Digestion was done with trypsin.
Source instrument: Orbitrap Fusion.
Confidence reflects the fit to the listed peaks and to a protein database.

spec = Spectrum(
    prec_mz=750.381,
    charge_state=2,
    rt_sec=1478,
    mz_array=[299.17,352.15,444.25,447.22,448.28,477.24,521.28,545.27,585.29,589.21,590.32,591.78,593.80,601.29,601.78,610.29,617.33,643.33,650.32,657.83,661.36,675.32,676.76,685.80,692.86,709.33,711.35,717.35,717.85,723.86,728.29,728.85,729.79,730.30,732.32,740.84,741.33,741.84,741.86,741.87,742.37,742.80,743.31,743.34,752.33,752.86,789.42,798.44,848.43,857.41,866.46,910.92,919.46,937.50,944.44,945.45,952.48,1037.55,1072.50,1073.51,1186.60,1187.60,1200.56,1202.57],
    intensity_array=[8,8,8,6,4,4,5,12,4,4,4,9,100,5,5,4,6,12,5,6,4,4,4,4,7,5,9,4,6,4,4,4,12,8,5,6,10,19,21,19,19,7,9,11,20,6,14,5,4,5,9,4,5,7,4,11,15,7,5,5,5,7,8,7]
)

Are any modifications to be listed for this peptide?
No.

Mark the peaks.
y5 477.24 | y6 +L 590.32 | y7 +A 661.36 | y8 +Q 789.42 | y9 +Y 952.48 | y10 2+ +H 545.27 | y11 +P 1186.60 | y11 2+ 593.80 | y12 2+ +V 643.33 | b6 711.35 | y10-NH3 1072.50 | y11-NH3 2+ 585.29 | precursor-NH3 2+ 741.87 | precursor-NH3 2+ M+1 742.37 | y10-NH3 M+1 1073.51 | y11 M+1 1187.60

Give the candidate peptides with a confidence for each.
DVVPHYQALSSAGR - near certain, 99%

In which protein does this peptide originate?
DUF2183 domain containing protein (NU08_1353, A0A444W1N6, Flavobacterium anhuiense), residues 156 to 169.

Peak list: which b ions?
b6.